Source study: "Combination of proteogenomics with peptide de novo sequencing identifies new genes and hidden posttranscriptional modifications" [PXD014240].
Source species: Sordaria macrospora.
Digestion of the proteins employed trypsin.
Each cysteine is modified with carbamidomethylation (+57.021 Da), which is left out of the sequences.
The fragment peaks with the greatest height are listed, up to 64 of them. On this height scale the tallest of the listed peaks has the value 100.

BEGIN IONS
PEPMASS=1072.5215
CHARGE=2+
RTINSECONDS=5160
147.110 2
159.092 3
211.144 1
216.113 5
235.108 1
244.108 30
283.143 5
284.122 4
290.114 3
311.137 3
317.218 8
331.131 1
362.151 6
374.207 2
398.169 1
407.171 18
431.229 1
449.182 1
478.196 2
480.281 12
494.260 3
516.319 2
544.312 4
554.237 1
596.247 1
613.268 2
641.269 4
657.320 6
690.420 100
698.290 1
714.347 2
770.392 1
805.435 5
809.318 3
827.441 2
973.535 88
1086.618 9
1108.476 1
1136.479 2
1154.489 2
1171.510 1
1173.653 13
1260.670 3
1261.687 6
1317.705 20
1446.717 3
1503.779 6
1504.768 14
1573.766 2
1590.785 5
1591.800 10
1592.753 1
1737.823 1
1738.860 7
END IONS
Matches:
1. GWYFSGEGSSLPADPLYGLK | 0.99
Mods: none
Molecular formula: C101H142N22O30
Calculated monoisotopic mass: 2143.0262 Da
Precursor error: +1.0 ppm
Explained intensity: 84%
Cleavages seen: 15 of 19
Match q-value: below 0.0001
Species: Sordaria macrospora
Measured neutral mass: 2143.028 Da
Order not shown by the fragments: G1-W2, P12-A13, P15-L16, G18-L19
Annotation: y1 = 147.110, y3 = 317.218, y4 = 480.281, y6 = 690.420, y7 = 805.435, y9 = 973.535, y10 = 1086.618, y11 = 1173.653, y12 = 1260.670, y13 = 1317.705, y15 = 1503.779, y16 = 1590.785, b2 = 244.108, b3 = 407.171, b4 = 554.237, b5 = 641.269, b6 = 698.290, b11 = 1171.510, y16-NH3 = 1573.766, b7-H2O = 809.318, a2 = 216.113, internal LP = 211.144, internal FS = 235.108, internal YF-CO = 283.143, internal PAD = 284.122, internal YF = 311.137, internal PLY = 374.207, internal YFS = 398.169, internal PLYG = 431.229, internal PADPL = 494.260, internal PLYGL = 544.312, internal PADPLY = 657.320, imm. W = 159.092